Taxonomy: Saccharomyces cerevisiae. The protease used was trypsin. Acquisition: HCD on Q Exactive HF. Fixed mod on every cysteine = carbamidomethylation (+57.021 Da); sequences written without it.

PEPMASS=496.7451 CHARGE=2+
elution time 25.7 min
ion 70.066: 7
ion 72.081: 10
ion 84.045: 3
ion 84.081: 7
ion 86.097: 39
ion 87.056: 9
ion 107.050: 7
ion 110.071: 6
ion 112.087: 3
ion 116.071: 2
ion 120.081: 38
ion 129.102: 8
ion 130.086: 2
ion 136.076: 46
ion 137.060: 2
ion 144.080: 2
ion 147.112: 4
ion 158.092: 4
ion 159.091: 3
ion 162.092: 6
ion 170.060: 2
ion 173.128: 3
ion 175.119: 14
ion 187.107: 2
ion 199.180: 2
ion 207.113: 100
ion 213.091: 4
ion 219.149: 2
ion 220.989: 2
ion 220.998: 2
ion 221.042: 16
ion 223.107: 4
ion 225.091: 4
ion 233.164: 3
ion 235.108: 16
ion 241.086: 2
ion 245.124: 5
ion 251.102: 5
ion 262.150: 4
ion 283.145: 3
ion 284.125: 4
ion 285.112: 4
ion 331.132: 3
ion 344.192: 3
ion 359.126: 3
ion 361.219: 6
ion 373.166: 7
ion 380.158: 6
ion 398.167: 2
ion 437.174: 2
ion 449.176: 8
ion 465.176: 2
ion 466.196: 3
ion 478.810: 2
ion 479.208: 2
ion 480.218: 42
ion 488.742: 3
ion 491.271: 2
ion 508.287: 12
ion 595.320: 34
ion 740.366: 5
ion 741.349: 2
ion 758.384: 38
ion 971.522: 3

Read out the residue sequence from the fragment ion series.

The 2+ precursor at m/z 496.7451 corresponds to a neutral mass of 991.476 Da.

y-ion ladder, read starting at the C-terminus, from H2O plus a proton (19.018):
y1 175.119: +156.101 = R
y2 262.150: +87.031 = S
y3 361.219: +99.069 = V
y4 508.287: +147.068 = F
y5 595.320: +87.033 = S
y6 758.384: +163.064 = Y
The whole peptide (MH+) lies 234.10 above the last y ion, matching maybe A + Y, or F + S, or H + P; order not shown

b ions, from the N-terminus, starting at a proton (1.007):
b2 235.108: +234.101 = maybe A + Y, or F + S, or H + P; order not shown
b3 398.167: +163.059 = Y

Sequence with mass gaps: (234.101 Da)YSFVSR.

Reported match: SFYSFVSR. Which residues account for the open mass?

234.101 = SF (calculated 234.100)
Whole peptide: calculated 991.476 Da, measured 991.476.

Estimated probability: 99%
Fragment assignments: imm. V 72.08, imm. R-NH3 112.09, imm. F 120.08, imm. Y 136.08, y1-NH3 158.09, y1 175.12, int. VS 187.11, a2 207.11, int. YS-CO 223.11, b2 235.11, y2-NH3 245.12, int. YS 251.10, y2 262.15, y3-NH3 344.19, y3 361.22, b3-H2O 380.16, b3 398.17, y4 508.29, y5 595.32, y6-H2O 740.37, y6-NH3 741.35, y6 758.38